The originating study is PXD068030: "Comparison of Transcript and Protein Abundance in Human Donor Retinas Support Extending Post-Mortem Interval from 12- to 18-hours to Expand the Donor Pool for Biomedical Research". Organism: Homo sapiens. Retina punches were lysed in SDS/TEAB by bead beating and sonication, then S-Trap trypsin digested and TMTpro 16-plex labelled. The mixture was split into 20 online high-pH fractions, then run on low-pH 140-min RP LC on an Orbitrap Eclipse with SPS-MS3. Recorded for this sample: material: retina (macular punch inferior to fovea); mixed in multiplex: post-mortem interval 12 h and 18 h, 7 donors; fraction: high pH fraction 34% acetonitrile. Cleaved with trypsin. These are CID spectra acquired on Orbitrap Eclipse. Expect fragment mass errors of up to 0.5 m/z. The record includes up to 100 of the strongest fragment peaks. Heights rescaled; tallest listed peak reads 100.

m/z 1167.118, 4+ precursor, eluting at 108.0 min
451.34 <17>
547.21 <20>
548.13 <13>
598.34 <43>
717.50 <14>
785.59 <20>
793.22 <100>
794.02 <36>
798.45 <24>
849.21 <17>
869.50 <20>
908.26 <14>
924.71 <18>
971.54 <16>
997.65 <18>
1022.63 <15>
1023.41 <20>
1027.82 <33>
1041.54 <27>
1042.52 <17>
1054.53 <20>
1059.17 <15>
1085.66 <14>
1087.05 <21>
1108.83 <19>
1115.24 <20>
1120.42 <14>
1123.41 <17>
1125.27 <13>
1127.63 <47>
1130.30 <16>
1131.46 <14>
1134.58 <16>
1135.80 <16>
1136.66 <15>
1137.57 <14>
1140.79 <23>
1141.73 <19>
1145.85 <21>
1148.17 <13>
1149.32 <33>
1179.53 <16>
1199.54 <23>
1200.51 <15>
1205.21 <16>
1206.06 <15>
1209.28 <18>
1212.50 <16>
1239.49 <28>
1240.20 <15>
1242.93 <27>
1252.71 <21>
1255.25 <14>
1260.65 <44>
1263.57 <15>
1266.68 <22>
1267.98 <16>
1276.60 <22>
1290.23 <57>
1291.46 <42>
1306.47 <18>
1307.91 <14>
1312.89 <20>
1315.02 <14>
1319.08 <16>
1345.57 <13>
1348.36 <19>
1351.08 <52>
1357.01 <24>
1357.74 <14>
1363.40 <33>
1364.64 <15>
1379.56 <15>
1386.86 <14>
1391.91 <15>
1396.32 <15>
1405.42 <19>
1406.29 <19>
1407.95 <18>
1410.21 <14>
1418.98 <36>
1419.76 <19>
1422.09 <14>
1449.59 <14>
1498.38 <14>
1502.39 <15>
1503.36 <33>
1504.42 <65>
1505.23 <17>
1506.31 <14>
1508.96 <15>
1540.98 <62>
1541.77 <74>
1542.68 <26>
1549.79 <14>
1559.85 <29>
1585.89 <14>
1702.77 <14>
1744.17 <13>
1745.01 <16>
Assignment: [+304.2071]-SGSAADTQAVADAVTYQLGFHSIELNEPPLVHTAASLFK[+304.2071] as its M+1 isotope
Probability correct: 0.60
Runners-up: [+304.2071]-SGSAADTQAVADAVTYQLGFHSIELN[+0.9840]EPPLVHTAASLFK[+304.2071], probability 0.15; [+304.2071]-SGSAADTQAVADAVTYQ[+0.9840]LGFHSIELNEPPLVHTAASLFK[+304.2071], probability 0.05; another sequence or form, probability 0.20
What each peak is (first sequence): 451.34: y1, 598.34: y2, 793.22: b6, 798.45: y4, 869.50: y5, 1022.63: b8, 1041.54: y7, 1042.52: y7 M+1, 1135.80: y18++, 1263.57: b11, 1306.47: y21++, 1418.98: b25++, 1449.59: b13, 1540.98: b27++, 1744.17: b31++